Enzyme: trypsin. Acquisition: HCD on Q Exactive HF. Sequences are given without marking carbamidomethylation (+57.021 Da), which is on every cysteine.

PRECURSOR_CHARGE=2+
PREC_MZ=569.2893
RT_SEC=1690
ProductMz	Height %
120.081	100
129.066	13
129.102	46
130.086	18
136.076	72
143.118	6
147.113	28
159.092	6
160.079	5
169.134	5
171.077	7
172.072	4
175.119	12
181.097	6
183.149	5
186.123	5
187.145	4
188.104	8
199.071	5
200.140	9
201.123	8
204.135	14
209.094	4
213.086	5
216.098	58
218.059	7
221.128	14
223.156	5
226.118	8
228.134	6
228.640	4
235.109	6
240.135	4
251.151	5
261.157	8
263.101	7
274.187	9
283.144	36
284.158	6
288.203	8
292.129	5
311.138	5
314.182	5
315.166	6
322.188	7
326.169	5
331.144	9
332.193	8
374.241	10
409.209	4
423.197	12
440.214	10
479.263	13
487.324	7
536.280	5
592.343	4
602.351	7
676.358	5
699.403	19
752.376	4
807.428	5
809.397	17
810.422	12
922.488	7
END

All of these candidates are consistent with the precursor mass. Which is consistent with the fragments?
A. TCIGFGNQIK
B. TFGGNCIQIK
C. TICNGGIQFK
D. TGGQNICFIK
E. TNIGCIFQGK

Pick E, TNIGCIFQGK. b and y ions matched to peaks: 1 for A, 1 for B, 2 for C, 3 for D and 9 for E.

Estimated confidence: firm
Assigned peaks:
- 120.081: F immonium
- 129.102: y1-H2O
- 130.086: y1-NH3
- 147.113: y1
- 186.123: y2-H2O
- 188.104: a2
- 199.071: b2-NH3
- 204.135: y2
- 216.098: b2
- 314.182: y3-H2O
- 315.166: y3-NH3
- 331.144: internal-IGC
- 332.193: y3
- 479.263: y4
- 592.343: y5
- 752.376: y6
- 809.397: y7
- 922.488: y8